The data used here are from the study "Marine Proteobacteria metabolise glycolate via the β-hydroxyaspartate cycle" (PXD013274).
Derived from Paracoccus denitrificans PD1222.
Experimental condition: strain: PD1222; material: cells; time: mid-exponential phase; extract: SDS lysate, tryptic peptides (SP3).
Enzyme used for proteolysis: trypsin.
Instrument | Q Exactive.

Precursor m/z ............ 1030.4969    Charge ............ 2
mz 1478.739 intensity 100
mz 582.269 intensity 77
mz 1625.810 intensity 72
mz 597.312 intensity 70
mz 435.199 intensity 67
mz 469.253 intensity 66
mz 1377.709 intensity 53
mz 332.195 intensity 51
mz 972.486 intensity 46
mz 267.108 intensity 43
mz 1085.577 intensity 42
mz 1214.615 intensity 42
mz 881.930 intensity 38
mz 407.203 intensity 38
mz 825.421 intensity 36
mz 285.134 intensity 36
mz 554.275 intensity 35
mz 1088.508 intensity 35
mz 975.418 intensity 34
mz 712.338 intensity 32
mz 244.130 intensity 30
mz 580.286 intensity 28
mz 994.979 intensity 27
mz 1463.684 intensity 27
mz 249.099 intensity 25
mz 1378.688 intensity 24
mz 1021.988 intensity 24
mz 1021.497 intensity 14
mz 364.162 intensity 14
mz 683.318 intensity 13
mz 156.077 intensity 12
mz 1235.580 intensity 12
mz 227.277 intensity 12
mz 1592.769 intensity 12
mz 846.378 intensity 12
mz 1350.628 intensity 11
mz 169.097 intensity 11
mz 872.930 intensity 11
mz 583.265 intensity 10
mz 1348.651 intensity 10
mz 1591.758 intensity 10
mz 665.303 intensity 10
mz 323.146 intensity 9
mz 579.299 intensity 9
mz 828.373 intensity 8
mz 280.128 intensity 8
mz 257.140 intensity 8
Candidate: APEHFTYELFLDQHGQK
Reliability: 99%
Mods: none
Formula: C95H134N24O28
Mass error: -0.3 ppm
Intensity explained: 89%
Backbone bonds with an ion: 14 of 16
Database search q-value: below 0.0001
Protein: Lysine--tRNA ligase (lysS, A1B1N2)
Taxon: Paracoccus denitrificans
Measured neutral mass: 2058.979 Da
Annotated peaks:
* 169.10 = b2
* 249.10 = int. EH-H2O
* 257.14 = int. HF-CO
* 267.11 = int. EH
* 280.13 = b3-H2O
* 285.13 = int. HF
* 323.15 = int. QHG
* 332.20 = y3
* 364.16 = int. PEH
* 407.20 = a4
* 435.20 = b4
* 469.25 = y4
* 554.28 = a5
* 580.29 = y5-NH3
* 582.27 = b5
* 597.31 = y5
* 665.30 = b6-H2O
* 683.32 = b6
* 712.34 = y6
* 825.42 = y7
* 828.37 = b7-H2O
* 846.38 = b7
* 872.93 = y14-H2O 2+
* 881.93 = y14 2+
* 972.49 = y8
* 975.42 = b8
* 994.98 = y16 2+
* 1021.50 = precursor-H2O 2+
* 1021.99 = precursor-NH3 2+
* 1085.58 = y9
* 1088.51 = b9
* 1214.62 = y10
* 1235.58 = b10
* 1348.65 = b11
* 1463.68 = b12
* 1478.74 = y12
* 1591.76 = b13
* 1592.77 = b13 iso1
* 1625.81 = y13